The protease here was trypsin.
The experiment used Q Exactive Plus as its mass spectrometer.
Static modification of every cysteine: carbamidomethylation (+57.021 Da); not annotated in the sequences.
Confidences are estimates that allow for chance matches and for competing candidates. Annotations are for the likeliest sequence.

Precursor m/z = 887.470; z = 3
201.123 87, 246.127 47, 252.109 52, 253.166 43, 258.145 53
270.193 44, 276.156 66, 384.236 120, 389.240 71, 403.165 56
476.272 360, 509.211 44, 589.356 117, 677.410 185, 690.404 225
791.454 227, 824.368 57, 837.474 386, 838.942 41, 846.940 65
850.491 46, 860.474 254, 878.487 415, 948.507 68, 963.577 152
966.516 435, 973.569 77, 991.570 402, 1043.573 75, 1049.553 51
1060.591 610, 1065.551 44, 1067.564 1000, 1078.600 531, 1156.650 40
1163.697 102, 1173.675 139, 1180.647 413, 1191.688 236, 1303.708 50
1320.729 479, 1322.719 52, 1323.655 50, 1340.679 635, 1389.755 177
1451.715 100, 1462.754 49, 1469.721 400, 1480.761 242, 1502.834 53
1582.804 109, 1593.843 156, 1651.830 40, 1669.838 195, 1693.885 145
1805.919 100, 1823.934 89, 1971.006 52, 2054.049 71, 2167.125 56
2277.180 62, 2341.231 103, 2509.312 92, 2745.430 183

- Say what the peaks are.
  y2 +EK 276.156
y3 +L 389.240
y4 +S 476.272
y5 +I 589.356
y6 +T 690.404
y7 +F 837.474
y8 +E 966.516
y9 +T 1067.564
y10 +L 1180.647
y11 +C 1340.679
y12 +E 1469.721
y13 +L 1582.804
y14 +S 1669.838
y20 2277.180
b2 +LR 270.193
b3 +N 384.236
b6 +PPV 677.410
b7 +N 791.454
b8 +S 878.487
b9 +L 991.570
b10 +S 1078.600
b11 +L 1191.688
b12 +E 1320.729
b13 +C 1480.761
b14 +L 1593.843
b16 +TE 1823.934
b17 +F 1971.006
y2-H2O 258.145
y8-H2O 948.507
y9-H2O 1049.553
y11-NH3 1323.655
y12-H2O 1451.715
y14-H2O 1651.830
b2-NH3 253.166
b8-H2O 860.474
b10-H2O 1060.591
b11-H2O 1173.675
b12-NH3 1303.708
b13-H2O 1462.754
b15-H2O++ 838.942
b16-H2O 1805.919
b18-H2O 2054.049
b19-H2O 2167.125
a8 850.491
a9 963.577
a11 1163.697
int. SL 201.123
int. LEC 403.165

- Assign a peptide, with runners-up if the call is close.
  LRNPPVNSLSLECLTEFTISLEK
ID confidence: near certain, 99%

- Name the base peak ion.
  m/z 1067.564: y9, the last 9 residues (TEFTISLEK), charge 1+.

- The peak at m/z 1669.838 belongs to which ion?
  At m/z 1669.838: y14, corresponding to the last 14 residues (SLECLTEFTISLEK), charge 1+.